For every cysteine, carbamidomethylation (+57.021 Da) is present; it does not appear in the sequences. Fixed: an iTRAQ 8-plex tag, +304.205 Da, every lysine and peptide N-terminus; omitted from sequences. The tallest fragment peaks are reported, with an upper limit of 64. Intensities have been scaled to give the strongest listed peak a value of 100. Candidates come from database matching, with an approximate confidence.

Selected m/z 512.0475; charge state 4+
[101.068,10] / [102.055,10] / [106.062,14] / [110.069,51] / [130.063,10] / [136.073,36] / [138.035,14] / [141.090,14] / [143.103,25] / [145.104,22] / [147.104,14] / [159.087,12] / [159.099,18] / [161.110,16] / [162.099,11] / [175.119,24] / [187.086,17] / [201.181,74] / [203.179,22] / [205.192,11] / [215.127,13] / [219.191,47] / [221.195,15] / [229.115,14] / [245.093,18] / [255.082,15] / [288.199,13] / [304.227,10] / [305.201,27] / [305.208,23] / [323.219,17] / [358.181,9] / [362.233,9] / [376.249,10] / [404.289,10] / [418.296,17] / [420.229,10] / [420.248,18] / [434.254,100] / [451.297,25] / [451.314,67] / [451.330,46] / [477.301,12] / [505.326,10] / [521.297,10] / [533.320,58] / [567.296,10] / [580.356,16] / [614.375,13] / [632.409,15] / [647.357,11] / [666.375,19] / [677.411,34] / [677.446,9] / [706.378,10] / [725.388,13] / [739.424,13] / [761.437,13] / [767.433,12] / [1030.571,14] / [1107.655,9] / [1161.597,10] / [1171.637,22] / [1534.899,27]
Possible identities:
  EVVELPM[Oxidation]LHPEK (high, 98%)
Mods: oxidation on M7; Chemical formula: C78[13C]14H153N21[15N]2O26S; Error: +5.9 ppm; Matched intensity: 32%; Bonds covered: 7 of 11; Residues whose order the peaks leave open: V3-E4, P6-H9
Ion assignments: 451.314 -> y1 +K | 580.356 -> y2 +E | 677.411 -> y3 +P | 1171.637 -> y7 | 434.254 -> b1 +E | 533.320 -> b2 +V | 761.437 -> b4 +VE | 614.375 -> b3-H2O | 505.326 -> a2 | 102.055 -> imm E | 110.069 -> imm H | 305.208 -> cleaved tag

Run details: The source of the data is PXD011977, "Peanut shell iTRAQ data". Organism(s): Arachis hypogaea. Sample details: run type: fraction series; material: shell; extract: high-pH reversed-phase peptide fraction; itraq channels: mixed treatment conditions. The peptides result from digestion with trypsin. Source instrument: TripleTOF 5600.